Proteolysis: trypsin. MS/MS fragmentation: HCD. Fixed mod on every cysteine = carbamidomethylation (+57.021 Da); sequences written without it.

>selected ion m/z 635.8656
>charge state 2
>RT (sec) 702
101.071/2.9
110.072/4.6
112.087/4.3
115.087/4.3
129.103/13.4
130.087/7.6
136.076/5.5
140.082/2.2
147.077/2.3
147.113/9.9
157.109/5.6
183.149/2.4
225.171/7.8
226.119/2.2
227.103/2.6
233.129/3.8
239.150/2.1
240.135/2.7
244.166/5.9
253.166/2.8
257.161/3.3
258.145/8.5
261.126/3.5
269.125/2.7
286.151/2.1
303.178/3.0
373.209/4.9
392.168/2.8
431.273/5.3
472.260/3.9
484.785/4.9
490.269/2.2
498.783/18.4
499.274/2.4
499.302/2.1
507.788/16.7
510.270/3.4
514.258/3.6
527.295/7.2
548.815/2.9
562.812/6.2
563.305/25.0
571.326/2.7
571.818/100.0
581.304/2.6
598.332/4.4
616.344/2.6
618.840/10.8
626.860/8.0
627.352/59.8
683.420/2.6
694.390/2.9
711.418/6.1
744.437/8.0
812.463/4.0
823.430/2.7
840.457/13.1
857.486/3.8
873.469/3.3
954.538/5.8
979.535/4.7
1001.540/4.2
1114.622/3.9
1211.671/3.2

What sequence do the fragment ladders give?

Precursor at m/z 635.8656 and 2+, hence neutral mass 1269.717 Da.

Stepping through the y ions from the C-terminus, beginning from water plus a proton (19.018):
y1 147.113: +128.095 = K
y3 431.273: +284.160 = a gap consistent with Q + R
y? 744.437: +313.164 = a gap, left open
y? 1001.540: +257.103 = a gap consistent with A + W, or C(+57.02) + P, or E + Q
y? 1114.622: +113.082 = L/I
From the last y ion to the whole peptide (MH+): 156.10 = R

b series, reading in from the N-terminus, initial value a proton (1.007):
b? 527.295: +526.288 = a gap, left open
b? 598.332: +71.037 = A
b? 711.418: +113.086 = L/I
b? 840.457: +129.039 = E
Step from the last b ion to MH+ less water: 412.26 = a gap, left open

Partial sequence: RL{257.103}ALE{284.160}K. I and L are not distinguished.

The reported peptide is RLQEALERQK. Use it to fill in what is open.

257.103: QE, 257.101 by calculation
284.160: RQ, 284.160 by calculation
Calculated mass 1269.715 Da; observed 1269.717 Da.

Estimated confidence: very high, 99%
Assigned peaks: 101.071 [immonium Q], 112.087 [immonium R-NH3], 129.103 [y1-H2O], 130.087 [y1-NH3], 147.113 [y1], 253.166 [b2-NH3], 257.161 [y2-H2O], 258.145 [y2-NH3], 286.151 [int. ER], 431.273 [y3], 490.269 [b8-NH3++], 498.783 [b8++], 499.302 [a4], 510.270 [b4-NH3], 527.295 [b4], 548.815 [y9-H2O++], 562.812 [b9++], 581.304 [b5-NH3], 598.332 [b5], 626.860 [p-H2O++], 627.352 [p-NH3++], 683.420 [a6], 694.390 [b6-NH3], 711.418 [b6], 744.437 [y6], 812.463 [a7], 823.430 [b7-NH3], 840.457 [b7], 979.535 [b8-NH3], 1001.540 [y8], 1114.622 [y9]